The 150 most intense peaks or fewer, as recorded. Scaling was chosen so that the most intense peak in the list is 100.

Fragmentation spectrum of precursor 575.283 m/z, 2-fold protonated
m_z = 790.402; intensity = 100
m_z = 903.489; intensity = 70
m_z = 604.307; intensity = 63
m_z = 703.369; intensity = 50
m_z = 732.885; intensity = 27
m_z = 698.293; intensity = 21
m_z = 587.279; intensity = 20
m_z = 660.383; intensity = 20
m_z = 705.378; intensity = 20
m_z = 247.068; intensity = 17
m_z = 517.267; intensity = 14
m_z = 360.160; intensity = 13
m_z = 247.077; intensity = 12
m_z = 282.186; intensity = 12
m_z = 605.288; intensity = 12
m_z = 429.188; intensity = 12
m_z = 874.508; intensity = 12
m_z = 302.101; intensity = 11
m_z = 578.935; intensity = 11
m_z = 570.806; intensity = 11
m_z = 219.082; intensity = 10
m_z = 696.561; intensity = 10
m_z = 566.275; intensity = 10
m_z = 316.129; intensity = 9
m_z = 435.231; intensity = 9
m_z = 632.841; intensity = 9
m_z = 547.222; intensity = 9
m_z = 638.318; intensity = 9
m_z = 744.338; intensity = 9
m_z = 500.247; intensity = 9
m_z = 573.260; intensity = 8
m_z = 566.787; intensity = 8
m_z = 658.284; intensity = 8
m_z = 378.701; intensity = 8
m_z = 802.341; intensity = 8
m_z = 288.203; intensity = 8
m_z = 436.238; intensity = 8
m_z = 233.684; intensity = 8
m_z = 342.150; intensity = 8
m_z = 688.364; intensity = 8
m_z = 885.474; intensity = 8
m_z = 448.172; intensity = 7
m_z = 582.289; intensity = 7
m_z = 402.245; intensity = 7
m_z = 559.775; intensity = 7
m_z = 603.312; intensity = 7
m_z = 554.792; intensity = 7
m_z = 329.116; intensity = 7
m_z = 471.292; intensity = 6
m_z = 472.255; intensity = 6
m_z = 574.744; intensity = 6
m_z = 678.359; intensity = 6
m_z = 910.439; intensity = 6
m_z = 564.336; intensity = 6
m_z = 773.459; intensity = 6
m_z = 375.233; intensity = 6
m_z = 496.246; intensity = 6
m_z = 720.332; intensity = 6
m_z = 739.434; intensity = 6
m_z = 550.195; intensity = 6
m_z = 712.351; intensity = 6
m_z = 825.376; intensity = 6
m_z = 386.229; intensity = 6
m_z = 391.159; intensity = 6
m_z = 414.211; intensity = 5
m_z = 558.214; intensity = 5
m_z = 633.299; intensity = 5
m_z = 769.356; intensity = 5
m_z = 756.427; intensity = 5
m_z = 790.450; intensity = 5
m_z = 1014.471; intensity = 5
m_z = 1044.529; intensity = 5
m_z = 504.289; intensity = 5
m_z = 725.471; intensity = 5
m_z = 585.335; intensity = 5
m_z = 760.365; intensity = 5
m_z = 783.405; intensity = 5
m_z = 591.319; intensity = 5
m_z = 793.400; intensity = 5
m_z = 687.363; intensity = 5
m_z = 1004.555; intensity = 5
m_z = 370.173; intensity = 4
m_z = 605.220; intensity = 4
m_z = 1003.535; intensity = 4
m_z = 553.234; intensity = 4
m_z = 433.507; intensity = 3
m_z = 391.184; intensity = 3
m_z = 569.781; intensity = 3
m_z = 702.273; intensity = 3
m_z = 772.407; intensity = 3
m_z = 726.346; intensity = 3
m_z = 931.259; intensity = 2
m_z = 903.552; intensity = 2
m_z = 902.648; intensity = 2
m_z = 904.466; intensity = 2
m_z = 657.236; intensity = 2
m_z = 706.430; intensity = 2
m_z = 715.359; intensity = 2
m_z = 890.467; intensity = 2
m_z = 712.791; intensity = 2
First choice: DMLSVSDNLR [99%]
Molecular formula: C46H80N14O18S
Share of listed intensity explained: 42%
Protein: Protein GrpE (grpE, Q57FK5)
Position in protein: 104-113
Organism: Brucella abortus
Measured neutral mass: 1148.551 Da
Order not shown by the fragments: D1-M2, L9-R10
Marked peaks:
* 288.20 = y2+ +LR
* 402.25 = y3+ +N
* 517.27 = y4+ +D
* 604.31 = y5+ +S
* 703.37 = y6+ +V
* 790.40 = y7+ +S
* 903.49 = y8+ +L
* 247.08 = b2+ +DM
* 360.16 = b3+ +L
* 633.30 = b6+ +SVS
* 500.25 = y4-NH3+
* 587.28 = y5-NH3+
* 772.41 = y7-H2O+
* 885.47 = y8-H2O+
* 342.15 = b3-H2O+
* 429.19 = b4-H2O+
* 219.08 = a2+
* 566.28 = prec-H2O++

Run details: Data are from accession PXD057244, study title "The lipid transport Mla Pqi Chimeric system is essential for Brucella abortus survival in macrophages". Species: Brucella abortus. The study characterises Mpc, a lipid transport complex with homology to the Mla and Pqi systems, in Brucella abortus, looking at its roles in envelope stress tolerance, macrophage survival and outer membrane vesicle lipid composition. This proteomics dataset is a Strep-tag pull-down of MpcA from a strain carrying chromosomal MpcA-StrepTag, used to identify its interaction partners. Proteolysis: trypsin. MS/MS acquired on timsTOF Pro.